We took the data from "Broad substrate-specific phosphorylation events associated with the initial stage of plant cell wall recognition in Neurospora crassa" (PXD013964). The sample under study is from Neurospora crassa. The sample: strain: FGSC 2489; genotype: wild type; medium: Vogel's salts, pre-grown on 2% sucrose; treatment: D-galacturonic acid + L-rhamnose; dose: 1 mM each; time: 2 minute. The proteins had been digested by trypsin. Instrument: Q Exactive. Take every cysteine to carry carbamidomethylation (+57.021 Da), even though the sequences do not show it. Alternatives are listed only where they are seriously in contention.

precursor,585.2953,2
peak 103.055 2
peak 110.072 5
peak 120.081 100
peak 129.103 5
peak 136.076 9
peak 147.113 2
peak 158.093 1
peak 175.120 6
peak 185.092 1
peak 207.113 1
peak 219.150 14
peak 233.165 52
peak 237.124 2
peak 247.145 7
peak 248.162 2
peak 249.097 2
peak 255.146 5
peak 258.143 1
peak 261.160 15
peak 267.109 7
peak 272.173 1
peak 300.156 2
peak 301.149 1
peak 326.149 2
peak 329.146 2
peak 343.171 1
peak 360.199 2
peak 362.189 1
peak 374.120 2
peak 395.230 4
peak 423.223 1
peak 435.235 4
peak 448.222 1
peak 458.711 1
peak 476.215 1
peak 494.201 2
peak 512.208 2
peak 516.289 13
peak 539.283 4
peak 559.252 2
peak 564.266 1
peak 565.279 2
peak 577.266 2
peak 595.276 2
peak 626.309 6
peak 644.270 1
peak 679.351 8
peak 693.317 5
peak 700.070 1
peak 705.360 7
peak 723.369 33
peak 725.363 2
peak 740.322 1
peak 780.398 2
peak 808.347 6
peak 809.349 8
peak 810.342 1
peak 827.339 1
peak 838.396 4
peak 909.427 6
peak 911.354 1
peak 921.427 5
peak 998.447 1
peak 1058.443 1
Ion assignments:
| m/z | ion |
|---|---|
| 147.11 | y1 +K |
| 248.16 | y2 +T |
| 395.23 | y3 +F |
| 539.28 | y5 +GS |
| 723.37 | y7 +PS |
| 362.19 | y7++ |
| 838.40 | y8 +D |
| 909.43 | y9 +A |
| 261.16 | b2 +FL |
| 129.10 | y1-H2O |
| 705.36 | y7-H2O |
| 233.17 | a2 |
| 185.09 | internal-PS |
| 300.16 | internal-LAD |
| 329.15 | internal-PSGS |
| 476.22 | internal-PSGSF |
| 577.27 | internal-PSGSFT |
| 120.08 | F immonium |
Putative IDs:
#1 FLADPSGSFTK (99%)
Molecular formula: C54H80N12O17; Bond coverage: 7 of 10; Source protein: AhpC/TSA family protein (NCU06880, Q7S3H3); Residues: 135-145; Organism: Neurospora crassa; Observed mass: 1168.576 Da; Residues whose order the peaks leave open: F1-L2, P5-S6, G7-S8